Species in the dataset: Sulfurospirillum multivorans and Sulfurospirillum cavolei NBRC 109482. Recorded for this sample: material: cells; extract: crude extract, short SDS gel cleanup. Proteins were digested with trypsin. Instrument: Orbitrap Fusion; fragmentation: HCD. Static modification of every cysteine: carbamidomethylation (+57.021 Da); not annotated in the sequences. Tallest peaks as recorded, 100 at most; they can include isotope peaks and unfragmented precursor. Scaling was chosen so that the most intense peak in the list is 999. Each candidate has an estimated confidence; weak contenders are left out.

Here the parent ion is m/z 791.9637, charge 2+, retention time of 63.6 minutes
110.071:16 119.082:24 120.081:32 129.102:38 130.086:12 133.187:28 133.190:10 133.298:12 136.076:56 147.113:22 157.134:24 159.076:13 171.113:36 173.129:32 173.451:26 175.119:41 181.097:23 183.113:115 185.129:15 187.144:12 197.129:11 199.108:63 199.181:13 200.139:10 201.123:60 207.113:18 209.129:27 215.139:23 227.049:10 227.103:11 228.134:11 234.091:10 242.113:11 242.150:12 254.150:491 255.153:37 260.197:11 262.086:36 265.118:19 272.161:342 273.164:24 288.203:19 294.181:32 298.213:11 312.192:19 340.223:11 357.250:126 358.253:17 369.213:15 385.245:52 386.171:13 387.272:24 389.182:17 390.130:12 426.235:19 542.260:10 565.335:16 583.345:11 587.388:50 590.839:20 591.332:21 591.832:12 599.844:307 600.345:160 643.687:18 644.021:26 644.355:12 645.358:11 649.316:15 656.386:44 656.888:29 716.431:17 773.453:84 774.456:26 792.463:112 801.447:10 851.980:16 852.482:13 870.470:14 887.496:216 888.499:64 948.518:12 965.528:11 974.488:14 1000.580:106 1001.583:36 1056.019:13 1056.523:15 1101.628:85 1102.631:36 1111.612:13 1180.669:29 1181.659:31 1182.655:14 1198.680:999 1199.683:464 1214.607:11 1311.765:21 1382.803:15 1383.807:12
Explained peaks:
- 175.119: y1 +R
- 288.203: y2 +I
- 387.272: y3 +V
- 587.388: y5 +SI
- 716.431: y6 +E
- 773.453: y7 +G
- 887.496: y8 +N
- 1000.580: y9 +I
- 1101.628: y10 +T
- 1198.680: y11 +P
- 599.844: y11++
- 1311.765: y12 +L
- 656.386: y12++
- 1382.803: y13 +A
- 201.123: b2 +IS
- 272.161: b3 +A
- 385.245: b4 +L
- 583.345: b6 +PT
- 870.470: y8-NH3
- 1180.669: y11-H2O
- 1181.659: y11-NH3
- 590.839: y11-H2O++
- 591.332: y11-NH3++
- 183.113: b2-H2O
- 254.150: b3-H2O
- 565.335: b6-H2O
- 173.129: a2
- 357.250: a4
- 157.134: internal AL-CO
- 159.076: internal SA
- 171.113: internal PT-CO
- 181.097: internal PT-H2O
- 185.129: internal AL
- 187.144: internal TI-CO
- 197.129: internal TI-H2O
- 199.108: internal PT
- 200.139: internal IN-CO
- 215.139: internal TI
- 228.134: internal IN
- 294.181: internal LPT-H2O
- 312.192: internal LPT
- 369.213: internal SALP
- 426.235: internal PTIN
- 255.153: b3-H2O iso1
- 273.164: b3 iso1
- 358.253: a4 iso1
- 591.832: y11-NH3++ iso1
- 600.345: y11++ iso1
- 656.888: y12++ iso1
- 774.456: y7 iso1
- 888.499: y8 iso1
- 1001.583: y9 iso1
- 1102.631: y10 iso1
- 1182.655: y11-NH3 iso1
- 1199.683: y11 iso1
- 1383.807: y13 iso1
Candidate peptides:
1. ISALPTINGESIVIR (99%)
Share of listed intensity explained: 85%
Bonds covered: 12 of 14
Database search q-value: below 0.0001
From protein: Type II secretion system protein E (SMUL_1489, A0AA86ALP8)
Location: 308-322
Species: Sulfurospirillum multivorans
Measured neutral mass: 1581.913 Da
Residues the ladder does not order: I1-S2, S11-I12